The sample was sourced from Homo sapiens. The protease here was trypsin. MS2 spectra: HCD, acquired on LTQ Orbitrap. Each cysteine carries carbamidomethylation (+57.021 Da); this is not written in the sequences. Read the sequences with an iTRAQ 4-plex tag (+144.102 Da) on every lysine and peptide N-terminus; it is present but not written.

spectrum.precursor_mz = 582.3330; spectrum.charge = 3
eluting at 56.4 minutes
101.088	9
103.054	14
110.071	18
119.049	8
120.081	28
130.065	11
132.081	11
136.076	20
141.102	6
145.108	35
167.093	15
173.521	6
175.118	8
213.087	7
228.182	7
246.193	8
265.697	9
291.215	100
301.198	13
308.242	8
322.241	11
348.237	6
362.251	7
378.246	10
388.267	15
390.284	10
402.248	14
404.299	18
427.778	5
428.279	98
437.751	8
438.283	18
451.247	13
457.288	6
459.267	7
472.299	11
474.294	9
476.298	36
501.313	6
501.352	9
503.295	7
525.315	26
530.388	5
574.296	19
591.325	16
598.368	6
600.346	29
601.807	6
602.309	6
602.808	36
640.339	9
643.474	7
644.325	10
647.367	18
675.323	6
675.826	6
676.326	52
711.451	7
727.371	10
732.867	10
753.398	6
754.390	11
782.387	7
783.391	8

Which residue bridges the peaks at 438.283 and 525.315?
A residue mass of 87.032, that of serine (S), matches the observed gap of 87.032.

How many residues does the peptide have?
Peptide length = 11 residues.

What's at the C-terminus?
Lysine, written K.

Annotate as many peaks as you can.
- y1 +K, 291.215
- y2 +F, 438.283
- y3 +S, 525.315
- y4 +D, 640.339
- y5 +S, 727.371
- b2 +IK, 530.388
- b2(2+), 265.697
- b3 +I, 643.474
- b3(2+), 322.241
- b5(2+) +PD, 428.279
- b4-NH3(2+), 362.251
- int. KIPD, 598.368
- imm. F, 120.081
- imm. Y, 136.076
- whole tag, 145.108

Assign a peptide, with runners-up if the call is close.
IKIPDYSDSFK - confident, 99%

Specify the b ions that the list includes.
b2, b3 and b5.